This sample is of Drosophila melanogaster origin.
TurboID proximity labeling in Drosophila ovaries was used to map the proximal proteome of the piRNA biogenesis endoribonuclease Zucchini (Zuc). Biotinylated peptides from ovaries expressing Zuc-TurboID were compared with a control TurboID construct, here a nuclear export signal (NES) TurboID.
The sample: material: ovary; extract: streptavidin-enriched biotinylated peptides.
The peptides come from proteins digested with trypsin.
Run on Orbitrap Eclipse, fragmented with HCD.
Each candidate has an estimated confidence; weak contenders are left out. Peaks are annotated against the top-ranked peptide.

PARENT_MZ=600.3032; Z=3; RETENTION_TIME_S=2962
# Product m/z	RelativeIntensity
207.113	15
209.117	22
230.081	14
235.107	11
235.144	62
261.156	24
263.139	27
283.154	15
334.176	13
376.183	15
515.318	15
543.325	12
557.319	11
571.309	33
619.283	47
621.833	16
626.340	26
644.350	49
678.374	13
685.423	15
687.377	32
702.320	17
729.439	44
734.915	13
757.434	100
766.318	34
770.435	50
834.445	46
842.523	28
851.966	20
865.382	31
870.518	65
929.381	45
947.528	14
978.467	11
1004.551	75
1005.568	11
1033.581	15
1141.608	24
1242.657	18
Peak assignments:
* 261.16 = y2+
* 376.18 = y3+
* 619.28 = y5+
* 766.32 = y6+
* 929.38 = y7+
* 557.32 = b5+
* 644.35 = b6+
* 757.43 = b7+
* 870.52 = b8+
* 1033.58 = b9+
* 702.32 = y6-CH4SO+
* 865.38 = y7-CH4SO+
* 978.47 = y8-CH4SO+
* 626.34 = b6-H2O+
* 729.44 = a7+
* 842.52 = a8+
Suggested sequence: RPFGVSLLYM[Oxidation]GWDNK
Conf.: 0.99
Modified residues: oxidation on M10
Calculated monoisotopic mass: 1797.8872 Da
Mass error: +0.3 ppm
Bond coverage: 8 of 14
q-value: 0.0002
From protein: Proteasome subunit alpha type-4 (Prosalpha3, P18053)
Position in protein: 128-142
Protein's organism: Drosophila melanogaster
Order not fixed by the main ion series: R1-V5, G11-W12, N14-K15